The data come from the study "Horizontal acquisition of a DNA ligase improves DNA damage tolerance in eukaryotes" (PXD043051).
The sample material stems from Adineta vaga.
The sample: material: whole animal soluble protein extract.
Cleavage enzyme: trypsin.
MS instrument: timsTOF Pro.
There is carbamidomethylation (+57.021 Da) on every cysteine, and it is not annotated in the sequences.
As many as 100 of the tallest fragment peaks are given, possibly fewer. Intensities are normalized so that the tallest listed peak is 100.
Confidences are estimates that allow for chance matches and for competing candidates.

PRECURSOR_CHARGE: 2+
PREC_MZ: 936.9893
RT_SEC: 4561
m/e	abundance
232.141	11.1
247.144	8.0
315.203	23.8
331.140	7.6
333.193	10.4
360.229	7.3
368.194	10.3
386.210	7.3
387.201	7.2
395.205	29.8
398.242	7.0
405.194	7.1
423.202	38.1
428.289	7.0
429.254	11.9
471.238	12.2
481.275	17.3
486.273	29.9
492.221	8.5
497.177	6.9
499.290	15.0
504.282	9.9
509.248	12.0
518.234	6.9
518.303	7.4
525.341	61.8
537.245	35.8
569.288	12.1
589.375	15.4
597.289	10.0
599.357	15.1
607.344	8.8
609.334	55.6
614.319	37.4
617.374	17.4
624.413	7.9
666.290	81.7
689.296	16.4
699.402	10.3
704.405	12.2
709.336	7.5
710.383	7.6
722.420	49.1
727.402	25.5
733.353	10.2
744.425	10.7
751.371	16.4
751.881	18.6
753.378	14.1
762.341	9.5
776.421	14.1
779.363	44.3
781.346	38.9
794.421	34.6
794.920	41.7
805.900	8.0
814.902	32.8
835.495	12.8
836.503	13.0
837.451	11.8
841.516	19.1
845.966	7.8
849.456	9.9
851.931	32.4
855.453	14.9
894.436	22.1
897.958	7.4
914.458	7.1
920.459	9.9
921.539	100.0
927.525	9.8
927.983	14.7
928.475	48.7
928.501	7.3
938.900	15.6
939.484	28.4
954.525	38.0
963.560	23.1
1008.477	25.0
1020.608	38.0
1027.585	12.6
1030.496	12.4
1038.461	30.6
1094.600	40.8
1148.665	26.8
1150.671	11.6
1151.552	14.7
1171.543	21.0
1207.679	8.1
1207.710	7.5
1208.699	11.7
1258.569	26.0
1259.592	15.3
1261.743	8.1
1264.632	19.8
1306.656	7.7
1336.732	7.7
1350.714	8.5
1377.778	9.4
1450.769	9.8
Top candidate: GIDHNEIMQIIYITGR
How sure: firm, 99%
Formula: C82H133N23O25S
Calculated mass: 1871.9564 Da
Precursor error: +4.1 ppm
Share of listed intensity explained: 42%
Backbone bonds with an ion: 12 of 15
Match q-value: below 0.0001
Order not shown by the fragments: G1-I2, Y12-I13, G15-R16
Labelled peaks:
666.29: b6
609.33: y5
722.42: y6
928.48: precursor-NH3^2+
779.36: b7
794.92: y13^2+ 13C
1094.60: y9
423.20: b4
537.25: b5
794.42: y13^2+
851.93: y14^2+
1038.46: b9
486.27: internal IMQI
395.21: a4
963.56: y8
1264.63: b11
751.37: a7
927.98: precursor-H2O^2+
1151.55: b10
836.50: y7 13C
835.50: y7
704.41: y6-H2O
509.25: a5
429.25: y4-NH3
232.14: y2
333.19: y3
1450.77: y12
762.34: b7-NH3
1207.68: y10
1336.73: y11
405.19: b4-H2O